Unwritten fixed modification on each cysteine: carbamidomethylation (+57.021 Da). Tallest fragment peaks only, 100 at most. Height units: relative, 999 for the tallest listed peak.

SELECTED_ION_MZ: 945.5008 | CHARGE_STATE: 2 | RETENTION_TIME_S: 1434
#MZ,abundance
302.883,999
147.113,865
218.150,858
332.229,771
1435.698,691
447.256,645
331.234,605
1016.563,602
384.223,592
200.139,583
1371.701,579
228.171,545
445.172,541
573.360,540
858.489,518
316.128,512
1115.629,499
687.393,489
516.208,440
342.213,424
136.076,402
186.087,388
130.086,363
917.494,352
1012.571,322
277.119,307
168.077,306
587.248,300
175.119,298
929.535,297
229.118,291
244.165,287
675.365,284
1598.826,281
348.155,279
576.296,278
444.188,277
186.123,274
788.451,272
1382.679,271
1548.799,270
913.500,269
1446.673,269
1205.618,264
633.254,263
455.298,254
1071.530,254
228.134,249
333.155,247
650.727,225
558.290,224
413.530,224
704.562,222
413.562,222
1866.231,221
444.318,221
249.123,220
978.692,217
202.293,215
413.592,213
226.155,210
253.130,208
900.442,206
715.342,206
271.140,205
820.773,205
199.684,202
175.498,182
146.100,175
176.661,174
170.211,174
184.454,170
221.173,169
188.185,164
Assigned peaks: 147.113: y1 +K, 218.150: y2 +A, 331.234: y3 +I, 444.318: y4 +I, 573.360: y5 +E, 858.489: y8 +GLD, 929.535: y9 +A, 1205.618: y11 +EM(ox), 1435.698: y13 +TE, 228.171: b2 +VK, 342.213: b3 +N, 455.298: b4 +L, 1446.673: b13, 130.086: y1-NH3, 200.139: y2-H2O, 1012.571: y10-CH4SO, 1371.701: y13-CH4SO, 1598.826: y15-CH4SO, 1382.679: b13-CH4SO, 913.500: precursor-CH4SO++
Proposed sequence: VKNLTEEM(ox)AGLDEIIAK
Confidence in the match: firm, 99%
Mods: oxidation on M8 | Formula: C81H140N20O29S | Monoisotopic mass: 1888.9816 Da | Bond coverage: 11 of 16 | Organism: Mus musculus | Measured neutral mass: 1888.987 Da | Residues the ladder does not order: V1-K2, T5-E6, E7-M8, G10-D12

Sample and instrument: Origin (species): Mus musculus. Sample details: genotype: wild type; treatment: IgG control pull-down. Protease for the digest: trypsin. Instrument used: Q Exactive. Fragmentation used: HCD.